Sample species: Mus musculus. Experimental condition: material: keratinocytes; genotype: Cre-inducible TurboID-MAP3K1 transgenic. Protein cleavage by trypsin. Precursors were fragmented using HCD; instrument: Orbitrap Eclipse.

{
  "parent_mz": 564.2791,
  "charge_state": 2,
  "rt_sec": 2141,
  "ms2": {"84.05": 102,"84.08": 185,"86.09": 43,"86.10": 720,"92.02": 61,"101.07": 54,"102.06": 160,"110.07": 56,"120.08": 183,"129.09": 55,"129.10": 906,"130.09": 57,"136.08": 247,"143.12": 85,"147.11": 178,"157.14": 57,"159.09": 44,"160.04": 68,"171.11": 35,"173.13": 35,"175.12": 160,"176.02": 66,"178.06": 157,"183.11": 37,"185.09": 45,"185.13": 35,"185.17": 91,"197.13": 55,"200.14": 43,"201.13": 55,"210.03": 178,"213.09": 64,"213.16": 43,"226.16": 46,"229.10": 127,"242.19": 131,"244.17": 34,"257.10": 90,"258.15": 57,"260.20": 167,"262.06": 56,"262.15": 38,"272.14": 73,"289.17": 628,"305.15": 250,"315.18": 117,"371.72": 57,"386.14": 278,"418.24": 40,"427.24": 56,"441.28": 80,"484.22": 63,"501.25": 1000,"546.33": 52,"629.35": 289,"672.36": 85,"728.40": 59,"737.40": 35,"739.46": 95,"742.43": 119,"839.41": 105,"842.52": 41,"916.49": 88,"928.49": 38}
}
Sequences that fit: {"C(+39.99)LELKPDNR": "75%"}
Ion assignments:
  84.05 immonium E-H2O
  84.08 immonium K-NH3
  86.10 immonium L/I
  102.06 immonium E
  175.12 y1
  185.09 internal PD-CO
  213.09 internal PD
  226.16 internal KP
  229.10 a2
  242.19 internal LK
  257.10 b2
  272.14 y2-NH3
  289.17 y2
  315.18 y5^2+
  371.72 y6^2+
  386.14 b3
  427.24 y7-H2O^2+
  484.22 y4-NH3
  501.25 y4
  629.35 y5
  742.43 y6
  839.41 b7